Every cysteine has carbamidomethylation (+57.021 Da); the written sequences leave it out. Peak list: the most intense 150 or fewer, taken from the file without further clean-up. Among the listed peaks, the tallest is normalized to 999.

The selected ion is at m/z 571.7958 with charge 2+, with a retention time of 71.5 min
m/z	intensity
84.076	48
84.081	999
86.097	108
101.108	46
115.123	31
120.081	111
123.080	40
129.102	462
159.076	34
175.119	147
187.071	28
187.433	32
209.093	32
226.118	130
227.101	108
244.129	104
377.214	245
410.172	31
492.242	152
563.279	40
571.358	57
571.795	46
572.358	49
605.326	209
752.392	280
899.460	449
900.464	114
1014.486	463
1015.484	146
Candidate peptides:
  KDFFLDTTR | almost certain, 99%
Modifications: none | Precursor mass error: +0.2 ppm | Intensity explained: 83% | Cleavages seen: 7 of 8 | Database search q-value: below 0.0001 | Protein's organism: Chlamydomonas reinhardtii | Residues the ladder does not order: none
Assignments: 84.081 K-NH3 immonium; 1014.486 y8; 899.460 y7; 752.392 y6; 377.214 y3; 605.326 y5; 492.242 y4; 175.119 y1; 1015.484 y8 M+1; 226.118 b2-H2O; 900.464 y7 M+1; 120.081 F immonium; 86.097 L/I immonium; 227.101 b2-NH3; 244.129 b2; 101.108 a1; 571.795 precursor²⁺; 563.279 precursor-NH3²⁺; 410.172 DFF internal

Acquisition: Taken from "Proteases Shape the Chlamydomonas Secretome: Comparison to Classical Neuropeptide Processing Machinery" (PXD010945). Organism(s): Chlamydomonas reinhardtii. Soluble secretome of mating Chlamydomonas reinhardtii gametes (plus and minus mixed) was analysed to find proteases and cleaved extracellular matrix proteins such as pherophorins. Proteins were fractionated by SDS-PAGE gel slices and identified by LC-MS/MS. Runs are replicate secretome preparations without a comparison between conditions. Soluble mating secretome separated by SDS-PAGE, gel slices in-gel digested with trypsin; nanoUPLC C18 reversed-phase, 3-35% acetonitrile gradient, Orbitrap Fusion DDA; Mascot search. Sample details: material: soluble secretome of mating gametes; extract: SDS-PAGE gel slice, tryptic digest. Protein cleavage by trypsin. The data come from Orbitrap Fusion.